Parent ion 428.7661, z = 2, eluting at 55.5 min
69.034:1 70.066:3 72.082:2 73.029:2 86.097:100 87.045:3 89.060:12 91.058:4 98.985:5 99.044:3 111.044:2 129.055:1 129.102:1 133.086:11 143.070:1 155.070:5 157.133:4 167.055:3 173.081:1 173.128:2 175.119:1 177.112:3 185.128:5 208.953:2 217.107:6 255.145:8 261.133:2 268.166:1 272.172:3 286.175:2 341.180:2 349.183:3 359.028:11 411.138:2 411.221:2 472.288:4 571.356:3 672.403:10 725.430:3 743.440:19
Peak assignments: 175.119 = y1 +R | 272.172 = y2 +P | 472.288 = y4 +SL | 672.403 = y6 +LS | 743.440 = y7 +A | 185.128 = b2 +LA | 255.145 = y2-17 | 725.430 = y7-18 | 157.133 = a2 | 70.066 = P immonium | 86.097 = L/I immonium
Assignment: LALSSLPR
Certainty: uncertain, 55%
Competing matches: LASLLSPR (uncertain, 40%)
More than one peptide fits the precursor and some of the fragments.
Observed mass: 855.518 Da

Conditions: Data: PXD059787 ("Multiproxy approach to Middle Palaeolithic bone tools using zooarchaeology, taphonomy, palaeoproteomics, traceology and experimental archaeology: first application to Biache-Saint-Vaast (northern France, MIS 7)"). The sample was digested using trypsin. Peptide fragmentation: HCD.